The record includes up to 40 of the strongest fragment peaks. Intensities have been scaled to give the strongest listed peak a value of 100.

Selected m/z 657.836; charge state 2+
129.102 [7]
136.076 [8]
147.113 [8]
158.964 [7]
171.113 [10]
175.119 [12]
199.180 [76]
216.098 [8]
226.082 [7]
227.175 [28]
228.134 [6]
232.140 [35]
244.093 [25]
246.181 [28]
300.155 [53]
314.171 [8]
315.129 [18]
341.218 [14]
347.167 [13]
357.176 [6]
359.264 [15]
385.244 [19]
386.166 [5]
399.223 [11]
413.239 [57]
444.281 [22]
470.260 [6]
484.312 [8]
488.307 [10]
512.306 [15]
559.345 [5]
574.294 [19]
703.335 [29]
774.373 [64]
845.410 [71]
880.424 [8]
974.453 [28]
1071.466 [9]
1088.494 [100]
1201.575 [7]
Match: IINEAAENIDGR (confident, 99%)
Calculated monoisotopic mass: 1313.6575 Da; Matched intensity: 66%; Bond coverage: 10 of 11; Protein: succinate dehydrogenase (sdhB, A0A2K5APY3); Taxon: Candidatus Nitrosocaldus; Precursor neutral mass: 1313.657 Da; Residues whose order the peaks leave open: N8-I9
Assigned peaks:
1088.494	y10
199.180	a2
845.410	y8
774.373	y7
232.140	y2
703.335	y6
974.453	y9
227.175	b2
244.093	internal-NE
574.294	y5
315.129	internal-NEA
341.218	b3
347.167	y3
175.119	y1
1071.466	y10-NH3
216.098	internal-NE-CO
226.082	internal-NE-H2O
1201.575	y11
357.176	internal-INE
470.260	b4
228.134	internal-IN
386.166	internal-NEAA

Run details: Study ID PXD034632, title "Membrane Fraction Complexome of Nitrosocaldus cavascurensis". The analysed material came from Candidatus Nitrosocaldus cavascurensis. Sample conditions: material: cell membrane fraction; medium: freshwater medium with 1 mM ammonium chloride and 1 mM pyruvate; setting: bioreactor batch culture at 68 °C, pH 7.0; extract: n-dodecyl-beta-D-maltoside solubilized membrane proteins, blue-native PAGE gel bands. Peptides were generated by digestion with trypsin. The mass spectrometer was Q Exactive HF. Peaks come from MaxQuant's processed lists, in which most multiply charged fragments are given as 1+.